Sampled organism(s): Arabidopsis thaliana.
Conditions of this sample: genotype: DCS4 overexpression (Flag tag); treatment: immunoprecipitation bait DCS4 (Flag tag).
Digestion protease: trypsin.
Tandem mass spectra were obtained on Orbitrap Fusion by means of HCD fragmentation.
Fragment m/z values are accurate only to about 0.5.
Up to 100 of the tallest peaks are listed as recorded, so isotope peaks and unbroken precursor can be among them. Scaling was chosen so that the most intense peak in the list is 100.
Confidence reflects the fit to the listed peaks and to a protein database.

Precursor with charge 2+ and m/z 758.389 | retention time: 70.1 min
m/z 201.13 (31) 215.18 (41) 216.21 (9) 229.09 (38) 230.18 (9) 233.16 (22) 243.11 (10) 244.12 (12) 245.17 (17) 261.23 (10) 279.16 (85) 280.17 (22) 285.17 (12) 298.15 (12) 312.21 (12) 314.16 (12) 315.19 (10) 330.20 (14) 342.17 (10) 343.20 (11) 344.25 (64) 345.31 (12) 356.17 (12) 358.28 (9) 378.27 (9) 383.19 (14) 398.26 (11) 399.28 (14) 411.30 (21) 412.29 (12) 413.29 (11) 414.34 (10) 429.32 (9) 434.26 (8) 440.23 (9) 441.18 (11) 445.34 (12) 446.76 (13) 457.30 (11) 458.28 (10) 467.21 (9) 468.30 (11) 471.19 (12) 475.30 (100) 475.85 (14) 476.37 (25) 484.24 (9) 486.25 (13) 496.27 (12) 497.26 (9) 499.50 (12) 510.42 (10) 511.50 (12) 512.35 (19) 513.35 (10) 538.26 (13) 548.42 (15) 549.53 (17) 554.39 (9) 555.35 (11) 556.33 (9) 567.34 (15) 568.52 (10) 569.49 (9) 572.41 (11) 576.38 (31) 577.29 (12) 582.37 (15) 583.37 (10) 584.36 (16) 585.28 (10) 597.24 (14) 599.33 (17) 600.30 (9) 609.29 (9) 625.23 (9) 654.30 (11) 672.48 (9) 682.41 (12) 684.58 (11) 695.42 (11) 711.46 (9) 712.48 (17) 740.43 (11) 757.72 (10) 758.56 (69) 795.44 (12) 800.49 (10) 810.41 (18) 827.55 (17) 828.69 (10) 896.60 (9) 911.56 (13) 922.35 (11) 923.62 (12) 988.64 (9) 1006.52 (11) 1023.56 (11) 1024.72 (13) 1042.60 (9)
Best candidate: DLIGNAQDITPVM(ox)L
Confidence in the match: 99%
Competing matches: n/a
Formula: C65H110N16O23S
Calculated monoisotopic mass: 1514.7650 Da
Intensity explained: 30%
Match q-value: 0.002
Residues whose order the peaks leave open: D1-L2, D8-I9, M13-L14
Identified fragments: 475.30: y4 | 279.16: y2 | 229.09: b2 | 576.38: y5 | 201.13: a2 | 810.41: b8-NH3 | 712.48: b7 | 584.36: b6 | 567.34: b6-NH3 | 399.28: b4 | 496.27: b5-NH3 | 577.29: y5 iso1 | 314.16: a3 | 1023.56: b10-H2O | 695.42: b7-NH3 | 457.30: y4-H2O | 513.35: b5 | 342.17: b3 | 378.27: y3